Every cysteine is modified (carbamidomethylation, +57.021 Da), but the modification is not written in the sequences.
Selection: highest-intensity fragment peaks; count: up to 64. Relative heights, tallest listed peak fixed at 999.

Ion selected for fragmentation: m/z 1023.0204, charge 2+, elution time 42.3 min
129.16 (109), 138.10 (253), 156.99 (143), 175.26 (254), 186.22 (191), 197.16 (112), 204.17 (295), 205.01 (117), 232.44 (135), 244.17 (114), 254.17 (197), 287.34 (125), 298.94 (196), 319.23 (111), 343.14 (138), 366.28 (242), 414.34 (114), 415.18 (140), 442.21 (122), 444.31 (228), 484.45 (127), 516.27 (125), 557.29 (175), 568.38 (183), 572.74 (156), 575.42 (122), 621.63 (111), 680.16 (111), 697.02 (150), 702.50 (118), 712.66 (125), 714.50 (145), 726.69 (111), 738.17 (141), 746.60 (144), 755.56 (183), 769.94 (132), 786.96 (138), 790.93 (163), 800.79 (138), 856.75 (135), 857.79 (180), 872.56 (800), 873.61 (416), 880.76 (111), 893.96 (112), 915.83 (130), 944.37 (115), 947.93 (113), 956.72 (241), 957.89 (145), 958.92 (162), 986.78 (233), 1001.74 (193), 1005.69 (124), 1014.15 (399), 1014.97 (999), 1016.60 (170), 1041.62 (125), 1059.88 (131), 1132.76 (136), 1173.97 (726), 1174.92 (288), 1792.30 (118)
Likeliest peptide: RPTEICDNPQFIIGGATR, probable
Mods: only the fixed ones
Calculated monoisotopic mass: 2044.0160 Da
Precursor mass error: +5.0 ppm
Measured neutral mass: 2044.026 Da
Annotated peaks: [(129.16, "a1"), (175.26, "y1"), (254.17, "b2"), (444.31, "y5-NH3"), (484.45, "b4"), (680.16, "b11++"), (872.56, "b7"), (873.61, "b7 M+1"), (986.78, "b8"), (1014.15, "parent-H2O++"), (1014.97, "parent-NH3++"), (1041.62, "y10-H2O"), (1059.88, "y10"), (1173.97, "y11"), (1174.92, "y11 M+1")]

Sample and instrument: In terms of species, the sample is from Sus scrofa domesticus. Conditions of this sample: strain: Yorkshire; material: seminal plasma extracellular vesicles; extract: ultracentrifugation-isolated vesicles, urea lysis, FASP trypsin digest. Proteins were digested with trypsin. Setup: Orbitrap Fusion, HCD. Fragment m/z values are accurate only to about 0.5.